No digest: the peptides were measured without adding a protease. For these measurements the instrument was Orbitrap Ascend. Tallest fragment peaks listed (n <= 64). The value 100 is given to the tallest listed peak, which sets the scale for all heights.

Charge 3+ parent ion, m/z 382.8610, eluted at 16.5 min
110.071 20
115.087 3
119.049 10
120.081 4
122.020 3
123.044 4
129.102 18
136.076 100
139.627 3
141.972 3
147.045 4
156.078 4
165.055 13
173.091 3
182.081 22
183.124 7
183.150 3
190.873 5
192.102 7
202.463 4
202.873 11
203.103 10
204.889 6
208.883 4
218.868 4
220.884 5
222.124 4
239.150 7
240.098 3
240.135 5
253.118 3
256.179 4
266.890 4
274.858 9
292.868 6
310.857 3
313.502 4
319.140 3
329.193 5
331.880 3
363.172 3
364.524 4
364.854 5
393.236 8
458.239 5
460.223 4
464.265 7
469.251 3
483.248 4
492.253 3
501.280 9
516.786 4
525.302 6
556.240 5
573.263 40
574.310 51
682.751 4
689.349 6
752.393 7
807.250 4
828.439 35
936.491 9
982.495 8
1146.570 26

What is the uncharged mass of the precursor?
Applying (m/z − 1.00728) × 3 yields 1145.561 Da.

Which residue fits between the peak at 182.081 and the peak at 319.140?
The spacing of 137.059 matches histidine (H), whose residue mass is 137.059.

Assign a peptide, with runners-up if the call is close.
RATEDVRHY 99%

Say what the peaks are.
182.081 [y1+], 319.140 [y2+], 574.310 [y4+], 460.223 [y7++], 329.193 [b3+], 458.239 [b4+], 573.263 [b5+], 828.439 [b7+], 483.248 [b8++], 556.240 [b5-NH3+], 1146.570 [prec+], 173.091 [internal-AT], 256.179 [internal-VR], 393.236 [internal-VRH], 110.071 [imm H], 136.076 [imm Y]

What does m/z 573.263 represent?
m/z 573.263 corresponds to b5+, i.e. the first 5 residues (RATED), charge 1+.